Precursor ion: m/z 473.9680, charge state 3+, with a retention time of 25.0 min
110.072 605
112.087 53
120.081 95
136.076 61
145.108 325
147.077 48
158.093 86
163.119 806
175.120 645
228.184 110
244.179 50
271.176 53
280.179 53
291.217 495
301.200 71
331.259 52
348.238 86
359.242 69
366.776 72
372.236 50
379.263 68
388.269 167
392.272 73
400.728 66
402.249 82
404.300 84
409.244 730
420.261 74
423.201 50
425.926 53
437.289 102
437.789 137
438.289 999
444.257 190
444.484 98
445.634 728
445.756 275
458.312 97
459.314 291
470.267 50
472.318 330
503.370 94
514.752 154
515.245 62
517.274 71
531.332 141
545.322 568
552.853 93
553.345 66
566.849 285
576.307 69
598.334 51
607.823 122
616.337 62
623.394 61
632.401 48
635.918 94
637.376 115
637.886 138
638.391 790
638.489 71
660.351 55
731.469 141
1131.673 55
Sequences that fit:
* [iTRAQ4plex]-K[iTRAQ4plex]K[iTRAQ4plex]ADWALR 90%
Formula: C57[13C]9H110N17[15N]3O14; Theoretical neutral mass: 1418.8723 Da; Bonds covered: 5 of 7; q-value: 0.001
Assignments:
b4++	438.29
y1	175.12
y4	545.32
b6++	566.85
b5++	531.33
y1-NH3	158.09
y3	359.24
b7++	623.39
y5	660.35
y2-NH3	271.18
R-NH3 immonium	112.09

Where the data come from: The sample is from Homo sapiens. Sample details: strain: HCT116; material: cells; health: colorectal cancer; itraq mix: metastatic clone (116, 117) vs non-metastatic parent clone (114, 115). The digest was prepared with trypsin. The spectra were recorded on LTQ Orbitrap Velos.